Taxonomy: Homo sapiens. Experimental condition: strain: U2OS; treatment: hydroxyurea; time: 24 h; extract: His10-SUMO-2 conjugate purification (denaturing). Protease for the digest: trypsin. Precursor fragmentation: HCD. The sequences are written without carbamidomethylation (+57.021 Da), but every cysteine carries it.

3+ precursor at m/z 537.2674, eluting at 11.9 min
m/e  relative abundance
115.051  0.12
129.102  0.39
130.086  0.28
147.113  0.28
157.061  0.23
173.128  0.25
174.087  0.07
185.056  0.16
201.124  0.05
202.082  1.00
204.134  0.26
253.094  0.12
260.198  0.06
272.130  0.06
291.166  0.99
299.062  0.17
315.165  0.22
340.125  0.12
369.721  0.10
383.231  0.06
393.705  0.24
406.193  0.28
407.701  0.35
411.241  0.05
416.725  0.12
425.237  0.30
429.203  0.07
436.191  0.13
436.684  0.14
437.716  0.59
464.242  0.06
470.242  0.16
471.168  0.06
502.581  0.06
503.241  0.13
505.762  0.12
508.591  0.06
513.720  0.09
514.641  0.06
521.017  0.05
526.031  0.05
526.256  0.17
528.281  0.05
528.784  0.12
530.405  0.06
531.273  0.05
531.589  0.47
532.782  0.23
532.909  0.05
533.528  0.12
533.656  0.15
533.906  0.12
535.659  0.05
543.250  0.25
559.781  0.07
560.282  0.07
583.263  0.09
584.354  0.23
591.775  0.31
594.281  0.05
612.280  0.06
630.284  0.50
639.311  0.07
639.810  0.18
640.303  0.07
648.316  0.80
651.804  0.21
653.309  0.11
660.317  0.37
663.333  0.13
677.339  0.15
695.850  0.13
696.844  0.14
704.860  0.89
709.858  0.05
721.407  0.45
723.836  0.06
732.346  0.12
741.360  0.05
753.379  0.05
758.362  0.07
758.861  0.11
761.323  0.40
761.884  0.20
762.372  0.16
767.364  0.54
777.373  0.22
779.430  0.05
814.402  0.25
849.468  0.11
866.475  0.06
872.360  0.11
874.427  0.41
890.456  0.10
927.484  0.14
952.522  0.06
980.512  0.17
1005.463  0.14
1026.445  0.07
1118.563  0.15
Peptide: SNLIRHQMSHDSGK
Match confidence: 0.99
PTMs: none; Monoisotopic mass: 1608.7791 Da; Mass error: +0.8 ppm; Cleavages seen: 13 of 13; Measured neutral mass: 1608.780 Da
Identified fragments: y1-18 (129.10); y1-17 (130.09); y1 (147.11); a2 (174.09); b2-17 (185.06); b2 (202.08); y2 (204.13); internal HD (253.09); y5^2 (272.13); y3 (291.17); b3 (315.17); internal SHD (340.13); y4 (406.19); b7-17^2 (416.73); b7^2 (425.24); y8-18^2 (436.19); y8-17^2 (436.68); y12^3 (470.24); internal MSHD (471.17); y9^2 (513.72); parent-17^3 (531.59); y5 (543.25); y10-17^2 (583.26); b5 (584.35); y10^2 (591.78); y6-18 (612.28); y6 (630.28); y11-18^2 (639.31); y11-17^2 (639.81); y11^2 (648.32); b11-17^2 (651.80); b11^2 (660.32); y12-18^2 (695.85); y12^2 (704.86); b6 (721.41); b13-17^2 (723.84); b13^2 (732.35); y7 (761.32); y13^2 (761.88); b7 (849.47); y8-17 (872.36); b8 (980.51); y9 (1026.45)